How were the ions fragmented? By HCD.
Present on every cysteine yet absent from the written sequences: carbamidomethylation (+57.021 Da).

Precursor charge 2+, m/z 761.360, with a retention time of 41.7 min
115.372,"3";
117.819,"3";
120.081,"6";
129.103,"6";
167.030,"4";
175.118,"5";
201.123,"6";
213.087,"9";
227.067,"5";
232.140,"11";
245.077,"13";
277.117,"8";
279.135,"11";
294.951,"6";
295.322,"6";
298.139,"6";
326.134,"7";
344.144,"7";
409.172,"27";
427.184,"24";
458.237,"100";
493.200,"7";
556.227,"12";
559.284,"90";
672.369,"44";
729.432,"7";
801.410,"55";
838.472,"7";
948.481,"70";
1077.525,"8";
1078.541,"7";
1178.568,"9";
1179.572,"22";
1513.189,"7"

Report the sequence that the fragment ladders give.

At charge 2+, a precursor m/z of 761.360 gives a neutral mass of 1520.705 Da.

The y-ion series, read from the C-terminus, with a start of 19.018 (water plus a proton):
y1 175.118: +156.100 = R
y2 232.140: +57.022 = G
y4 458.237: +226.097 = maybe E + P; order not shown
y5 559.284: +101.047 = T
y6 672.369: +113.085 = L/I
y7 801.410: +129.041 = E
y8 948.481: +147.071 = F
y9 1077.525: +129.044 = E
y10 1178.568: +101.043 = T
The gap from the last y ion to the whole peptide (MH+) is 343.14, which corresponds to unidentified residues

b ladder (N-terminus first), start = proton (1.007):
b2 245.077: +244.070 = maybe D + E, or M(+15.99) + P; order not shown
b3 344.144: +99.067 = V

Combined: [244.070]VTEFELT[226.097]GR. These steps give only the mass of each gap. Mass does not tell L from I, so L stands for either.

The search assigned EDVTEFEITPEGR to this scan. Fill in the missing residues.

244.070 = ED (calculated 244.070)
226.097 = PE (calculated 226.095)
Peptide mass: 1520.699 Da (calculated).

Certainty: fairly high, 90%
Annotation: [(458.24, "y4"), (559.28, "y5"), (948.48, "y8"), (801.41, "y7"), (672.37, "y6"), (427.18, "b4-H2O"), (245.08, "b2"), (556.23, "b5-H2O"), (232.14, "y2"), (1178.57, "y10"), (1077.53, "y9"), (277.12, "int(EF)"), (326.13, "b3-H2O"), (344.14, "b3"), (120.08, "immonium F"), (201.12, "int(VT)"), (227.07, "b2-H2O"), (175.12, "y1")]